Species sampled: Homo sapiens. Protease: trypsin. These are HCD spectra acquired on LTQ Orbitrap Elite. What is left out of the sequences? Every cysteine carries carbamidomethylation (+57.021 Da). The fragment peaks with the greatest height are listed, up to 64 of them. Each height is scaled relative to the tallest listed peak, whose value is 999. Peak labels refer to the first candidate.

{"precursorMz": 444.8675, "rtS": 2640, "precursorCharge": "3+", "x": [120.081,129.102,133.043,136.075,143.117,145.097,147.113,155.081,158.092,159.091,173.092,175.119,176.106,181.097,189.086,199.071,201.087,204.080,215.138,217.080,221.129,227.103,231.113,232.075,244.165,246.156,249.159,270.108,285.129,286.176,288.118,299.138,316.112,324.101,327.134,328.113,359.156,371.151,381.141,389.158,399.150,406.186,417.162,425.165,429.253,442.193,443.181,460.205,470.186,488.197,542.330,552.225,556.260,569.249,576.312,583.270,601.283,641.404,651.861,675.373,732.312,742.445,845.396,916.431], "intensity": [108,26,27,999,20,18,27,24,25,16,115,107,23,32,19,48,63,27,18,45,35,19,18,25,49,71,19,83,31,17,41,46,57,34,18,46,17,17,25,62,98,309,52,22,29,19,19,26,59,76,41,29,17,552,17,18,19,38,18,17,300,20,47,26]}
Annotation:
- y1, 175.119
- y2, 246.156
- y3, 406.186
- y4, 569.249
- y4++, 285.129
- y5, 732.312
- y6, 845.396
- y7, 916.431
- b2, 201.087
- b3, 316.112
- b4, 417.162
- b5, 488.197
- b6, 601.283
- y1-NH3, 158.092
- y3-NH3, 389.158
- y4-NH3, 552.225
- b4-H2O, 399.150
- b5-H2O, 470.186
- b6-H2O, 583.270
- a2, 173.092
- a3, 288.118
- a5, 460.205
- int(DT-CO), 189.086
- int(DT-H2O), 199.071
- int(CA-CO), 204.080
- int(DT), 217.080
- int(CA), 232.075
- int(TAI), 286.176
- int(YY-CO), 299.138
- int(YC), 324.101
- int(YY), 327.134
- imm(C(cam)), 133.043
- imm(Y), 136.075
Best match: AEDTAIYYCAR
ID confidence: 99%
Other possibilities: -
PTMs: only the fixed ones
Molecular formula: C57H85N15O20S
Precursor error: -0.7 ppm
Explained intensity: 80%
Bond coverage: 9 of 10
Residues whose order the peaks leave open: A1-E2